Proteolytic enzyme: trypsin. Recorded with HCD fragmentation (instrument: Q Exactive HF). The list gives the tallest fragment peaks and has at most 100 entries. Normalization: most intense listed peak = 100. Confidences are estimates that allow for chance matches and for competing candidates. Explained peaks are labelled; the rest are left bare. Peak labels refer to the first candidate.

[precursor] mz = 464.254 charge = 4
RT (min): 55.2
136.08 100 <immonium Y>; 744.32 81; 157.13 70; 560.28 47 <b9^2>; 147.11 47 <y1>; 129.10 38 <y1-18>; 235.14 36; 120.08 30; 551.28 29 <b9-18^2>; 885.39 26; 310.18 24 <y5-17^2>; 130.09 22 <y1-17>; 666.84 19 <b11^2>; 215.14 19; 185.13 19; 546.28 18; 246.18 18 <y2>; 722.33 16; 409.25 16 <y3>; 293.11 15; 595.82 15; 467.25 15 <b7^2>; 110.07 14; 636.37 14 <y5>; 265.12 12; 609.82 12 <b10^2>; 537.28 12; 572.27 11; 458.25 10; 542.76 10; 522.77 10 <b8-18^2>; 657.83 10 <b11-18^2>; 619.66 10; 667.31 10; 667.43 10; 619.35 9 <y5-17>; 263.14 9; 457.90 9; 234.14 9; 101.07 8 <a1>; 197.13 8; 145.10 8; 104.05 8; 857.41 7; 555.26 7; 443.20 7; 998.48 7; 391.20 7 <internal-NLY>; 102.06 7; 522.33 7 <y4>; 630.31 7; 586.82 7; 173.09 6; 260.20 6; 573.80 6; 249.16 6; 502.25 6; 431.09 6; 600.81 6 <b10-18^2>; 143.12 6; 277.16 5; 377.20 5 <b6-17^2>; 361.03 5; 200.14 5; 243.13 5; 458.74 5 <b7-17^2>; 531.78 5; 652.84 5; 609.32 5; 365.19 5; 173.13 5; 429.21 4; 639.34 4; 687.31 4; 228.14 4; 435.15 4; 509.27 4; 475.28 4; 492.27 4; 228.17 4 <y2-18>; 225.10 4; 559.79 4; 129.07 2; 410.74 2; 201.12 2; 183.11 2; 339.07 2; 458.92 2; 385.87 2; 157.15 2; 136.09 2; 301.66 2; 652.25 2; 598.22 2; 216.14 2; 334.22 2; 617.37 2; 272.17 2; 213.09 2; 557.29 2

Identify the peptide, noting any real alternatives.
QDRITRYQ[+0.9840]GVNLYVK (high, 85%); or Q[+0.9840]DRITRYQGVNLYVK (very low, 10%)
Localization is not certain.

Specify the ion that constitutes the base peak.
Ion: immonium Y. m/z: 136.08. Corresponds to the immonium ion of tyrosine.

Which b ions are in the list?
b7, b9, b10 and b11.

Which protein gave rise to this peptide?
Polyadenylate-binding protein 1 (Pabpc1, P29341), residues 285 to 299.